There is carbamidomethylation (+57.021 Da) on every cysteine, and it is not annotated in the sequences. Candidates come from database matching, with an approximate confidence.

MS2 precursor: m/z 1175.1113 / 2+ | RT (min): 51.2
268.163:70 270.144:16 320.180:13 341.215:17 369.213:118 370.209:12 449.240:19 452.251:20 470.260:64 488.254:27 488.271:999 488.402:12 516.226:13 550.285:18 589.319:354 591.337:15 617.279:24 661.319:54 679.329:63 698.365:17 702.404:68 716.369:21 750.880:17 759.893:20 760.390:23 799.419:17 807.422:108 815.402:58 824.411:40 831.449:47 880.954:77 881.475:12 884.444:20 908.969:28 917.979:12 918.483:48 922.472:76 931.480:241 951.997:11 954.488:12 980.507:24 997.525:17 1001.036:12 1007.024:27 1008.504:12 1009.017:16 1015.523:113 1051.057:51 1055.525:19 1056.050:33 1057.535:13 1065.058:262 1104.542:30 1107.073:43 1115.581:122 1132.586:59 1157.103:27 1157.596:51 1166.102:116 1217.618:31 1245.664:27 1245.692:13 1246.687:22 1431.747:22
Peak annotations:
y3	320.180
y5	488.271
y6	589.319
y7	702.404
y8	831.449
y9	918.483
y11	1104.542
y12	1217.618
y20++	1051.057
b4	449.240
b5	550.285
b6	679.329
b7	807.422
b10	1132.586
b11	1245.664
b13	1431.747
b13++	716.369
b14++	759.893
b15++	824.411
b16++	880.954
b17++	931.480
b19++	1015.523
b20++	1065.058
b21++	1115.581
y5-H2O	470.260
b6-H2O	661.319
b14-H2O++	750.880
b15-H2O++	815.402
b17-H2O++	922.472
b19-NH3++	1007.024
b20-H2O++	1056.050
b21-NH3++	1107.073
precursor-H2O++	1166.102
internal-PAV	268.163
internal-TPA	270.144
internal-TPAV	369.213
b14++ isotope	760.390
Best candidate: TFTVTEKPEVIDASELTPAVTT (confidence 99%)
Formula: C104H169N23O38; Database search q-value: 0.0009; Protein: Immunoglobulin G-binding protein G (spg, P06654); Residues: 277-298; Observed mass: 2348.208 Da; Stretches of unproven order: T1-F2, T3-V4, P8-V10, D12-A13, P18-A19

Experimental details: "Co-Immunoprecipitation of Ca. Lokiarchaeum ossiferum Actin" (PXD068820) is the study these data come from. Sample: Candidatus Lokiarchaeum ossiferum. Conditions of this sample: material: formaldehyde-crosslinked cell lysate; treatment: IgG beads (control); extract: immunoprecipitation, on-bead digest. Proteins were digested with trypsin. Spectra were acquired on timsTOF HT.